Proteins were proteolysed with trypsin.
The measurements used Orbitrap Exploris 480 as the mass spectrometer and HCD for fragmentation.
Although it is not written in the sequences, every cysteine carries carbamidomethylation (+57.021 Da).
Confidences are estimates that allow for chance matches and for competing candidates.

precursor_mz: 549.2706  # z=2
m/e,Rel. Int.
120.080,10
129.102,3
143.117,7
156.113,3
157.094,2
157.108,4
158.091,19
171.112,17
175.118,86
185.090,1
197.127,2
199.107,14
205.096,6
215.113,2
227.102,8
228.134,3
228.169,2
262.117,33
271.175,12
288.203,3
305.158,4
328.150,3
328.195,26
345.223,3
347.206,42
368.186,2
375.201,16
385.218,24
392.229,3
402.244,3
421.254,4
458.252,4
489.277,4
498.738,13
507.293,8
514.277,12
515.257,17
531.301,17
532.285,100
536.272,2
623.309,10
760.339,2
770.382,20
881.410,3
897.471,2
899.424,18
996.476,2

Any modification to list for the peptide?
The answer is no.

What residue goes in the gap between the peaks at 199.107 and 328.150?
The observed gap, 129.043, agrees with the residue mass of glutamate (E), 129.043.

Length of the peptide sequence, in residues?
Residue count: 9.

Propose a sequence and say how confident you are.
TPEFSDVFR, 90%

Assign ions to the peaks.
- 120.080: imm(F)
- 157.108: y1-H2O
- 158.091: y1-NH3
- 171.112: a2
- 175.118: y1
- 199.107: b2
- 305.158: y2-NH3
- 328.150: b3
- 421.254: y3
- 498.738: y8++
- 623.309: y5
- 770.382: y6
- 881.410: y7-H2O
- 899.424: y7
- 996.476: y8

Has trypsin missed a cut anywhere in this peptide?
None were missed.

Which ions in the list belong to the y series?
y1, y3, y5, y6, y7 and y8.

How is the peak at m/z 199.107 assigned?
m/z 199.107, ion b2, the first 2 residues (TP), charge 1+.